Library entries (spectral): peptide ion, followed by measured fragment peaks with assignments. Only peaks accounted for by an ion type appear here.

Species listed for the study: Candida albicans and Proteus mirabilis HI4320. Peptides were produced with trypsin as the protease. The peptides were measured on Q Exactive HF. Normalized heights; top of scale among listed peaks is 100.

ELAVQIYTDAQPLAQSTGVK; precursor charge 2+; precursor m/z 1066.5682
129.1026 41 y1-H2O
136.0760 17 imm Y
143.1182 20 internal AV-CO
147.1129 16 y1
157.1340 12 internal LA-CO
171.1131 19 internal AV
185.1293 17 internal LA
200.1394 11 internal VQ-CO
214.1555 16 internal QI-CO
215.1395 41 a2
225.1234 11 b2-H2O
228.1342 33 internal VQ
242.1509 14 internal QI
243.1341 51 b2
282.1807 33 internal PLA
296.1607 26 b3-H2O
299.1722 32 internal AVQ
303.2037 11 y3
314.1721 66 b3
385.2451 12 a4
395.2296 22 b4-H2O
404.2505 14 y4
410.2419 21 internal AQPL
412.2548 14 internal LAVQ
413.2421 23 b4
491.2826 38 y5
541.2996 17 b5
619.3400 25 y6
690.3696 93 y7
900.5173 100 y9
1011.5392 11 y10-NH3
1028.5673 11 y10
1099.5963 13 y11
1214.6255 12 y12
1315.6740 19 y13
1478.7603 23 y14
Estimated probability: 99%

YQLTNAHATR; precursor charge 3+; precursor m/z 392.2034
136.0759 100 imm Y
157.1089 5 y1-H2O
158.0923 6 y1-NH3
175.1190 16 y1
276.1675 6 y2
292.1304 3 b2
323.1465 4 internal NAH
347.2041 17 y3
467.2355 4 y4-NH3
484.2609 16 y4
555.3000 10 y5
669.3453 14 y6
770.3890 8 y7
Estimated probability: 99%

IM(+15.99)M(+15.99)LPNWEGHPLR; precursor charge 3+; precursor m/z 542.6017
158.0926 36 y1-NH3
159.0915 45 imm W
175.1191 100 y1
197.1286 29 b2-CH4SO
233.1322 27 a2
261.1270 39 b2
344.1629 34 b3-CH4SO
385.2560 60 y3
408.1607 19 b3
522.3149 23 y4
579.3367 59 y5
708.3782 21 y6
894.4596 21 y7
Estimated probability: 99%

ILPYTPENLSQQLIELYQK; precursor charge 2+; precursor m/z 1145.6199
129.1023 15 y1-H2O
130.0863 10 y1-NH3
136.0758 38 imm Y
147.1131 16 y1
199.1800 32 a2
227.1757 25 b2
257.1615 22 y2-H2O
258.1441 30 y2-NH3
275.1718 20 y2
324.2271 8 b3
341.1457 35 internal PEN
344.1600 63 internal PYT-H2O
356.2163 8 internal LIE
362.1710 100 internal PYT
438.2334 43 y3
454.2300 23 internal PENL
475.2554 16 internal LPYT
484.2736 7 internal QLIE
541.2628 7 internal PENLS
551.3200 29 y4
570.3310 12 b5-H2O
669.3205 10 internal PENLSQ
680.3643 39 y5
793.4440 19 y6
906.5233 14 y7
910.4705 10 b8-H2O
1023.5439 7 b9-H2O
1249.6600 17 y10
1702.8804 26 y14
Estimated probability: 99%